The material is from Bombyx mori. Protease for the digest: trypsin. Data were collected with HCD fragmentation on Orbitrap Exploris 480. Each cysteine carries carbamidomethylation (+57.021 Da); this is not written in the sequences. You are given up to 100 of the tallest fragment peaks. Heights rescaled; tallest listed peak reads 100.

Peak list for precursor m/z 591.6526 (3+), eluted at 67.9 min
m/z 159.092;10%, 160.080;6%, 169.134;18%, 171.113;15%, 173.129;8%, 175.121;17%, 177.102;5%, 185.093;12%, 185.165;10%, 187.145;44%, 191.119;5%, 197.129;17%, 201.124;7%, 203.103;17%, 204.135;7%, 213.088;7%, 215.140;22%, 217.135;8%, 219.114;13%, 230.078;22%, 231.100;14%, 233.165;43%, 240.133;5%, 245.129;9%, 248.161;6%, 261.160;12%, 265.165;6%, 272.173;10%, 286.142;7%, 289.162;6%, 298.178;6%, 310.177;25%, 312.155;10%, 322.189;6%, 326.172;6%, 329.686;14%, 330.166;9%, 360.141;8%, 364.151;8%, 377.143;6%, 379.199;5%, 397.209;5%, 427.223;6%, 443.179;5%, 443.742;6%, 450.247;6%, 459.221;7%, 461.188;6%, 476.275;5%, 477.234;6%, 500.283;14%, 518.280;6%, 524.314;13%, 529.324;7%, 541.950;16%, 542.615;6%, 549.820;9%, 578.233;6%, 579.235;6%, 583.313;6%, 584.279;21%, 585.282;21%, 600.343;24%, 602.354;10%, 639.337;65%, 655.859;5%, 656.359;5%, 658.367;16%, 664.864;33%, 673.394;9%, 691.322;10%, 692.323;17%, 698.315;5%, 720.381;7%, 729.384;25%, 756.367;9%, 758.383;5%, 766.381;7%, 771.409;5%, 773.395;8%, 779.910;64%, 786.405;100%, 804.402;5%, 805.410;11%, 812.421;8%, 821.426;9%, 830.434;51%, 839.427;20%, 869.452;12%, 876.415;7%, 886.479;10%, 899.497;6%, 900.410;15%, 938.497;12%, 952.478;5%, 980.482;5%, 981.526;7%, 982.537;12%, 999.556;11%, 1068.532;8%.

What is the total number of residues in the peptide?
Number of residues: 15.

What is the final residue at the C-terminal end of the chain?
Arginine, symbol R.

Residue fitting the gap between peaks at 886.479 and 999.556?
gap=113.077; residue=leucine or isoleucine (L/I); residue mass=113.084

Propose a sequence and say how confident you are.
{"ITTEETVIIDETRPR": "99%"}

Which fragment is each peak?
175.121 = y1, 272.173 = y2, 529.324 = y4, 265.165 = y4^2, 658.367 = y5, 329.686 = y5^2, 773.395 = y6, 886.479 = y7, 443.742 = y7^2, 999.556 = y8, 500.283 = y8^2, 549.820 = y9^2, 600.343 = y10^2, 664.864 = y11^2, 729.384 = y12^2, 779.910 = y13^2, 830.434 = y14^2, 215.140 = b2, 655.859 = y11-H2O^2, 720.381 = y12-H2O^2, 821.426 = y14-H2O^2, 197.129 = b2-H2O, 298.178 = b3-H2O, 427.223 = b4-H2O, 187.145 = a2, 312.155 = internal-ETV-H2O, 330.166 = internal-ETV, 360.141 = internal-TEE, 461.188 = internal-TTEE, 656.359 = y11-H2O^2 13C

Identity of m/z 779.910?
The peak at m/z 779.910 is the ion y13^2, which here means the last 13 residues (TEETVIIDETRPR), charge 2+.